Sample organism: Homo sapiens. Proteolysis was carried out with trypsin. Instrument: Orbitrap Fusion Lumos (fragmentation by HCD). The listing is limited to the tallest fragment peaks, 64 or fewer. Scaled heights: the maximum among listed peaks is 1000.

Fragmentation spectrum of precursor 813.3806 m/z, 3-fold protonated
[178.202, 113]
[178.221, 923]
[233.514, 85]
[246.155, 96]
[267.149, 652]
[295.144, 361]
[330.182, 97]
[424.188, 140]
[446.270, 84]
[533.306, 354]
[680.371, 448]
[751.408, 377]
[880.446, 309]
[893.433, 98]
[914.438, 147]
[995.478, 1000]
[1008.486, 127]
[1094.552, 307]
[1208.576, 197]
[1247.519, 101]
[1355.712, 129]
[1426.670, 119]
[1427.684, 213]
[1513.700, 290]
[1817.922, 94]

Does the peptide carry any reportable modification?
Yes. Mods: a diglycine remnant of ubiquitin on K7.

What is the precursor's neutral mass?
2437.120 Da, where the mass equals 3 times (m/z − 1.00728).

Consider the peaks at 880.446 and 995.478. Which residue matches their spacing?
The match is aspartate (D): gap 115.032, residue mass 115.027.

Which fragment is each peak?
y2 = 246.155, a2 = 267.149, b2 = 295.144, b3 = 424.188, y4 = 446.270, y5 = 533.306, y6 = 680.371, y7 = 751.408, y8 = 880.446, y9 = 995.478, y10 = 1094.552, y11 = 1208.576, y13 = 1426.670, y14 = 1513.700

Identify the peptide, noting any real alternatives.
FFETSAK[+114.0429]SSMNVDEAFSSLAR (99%)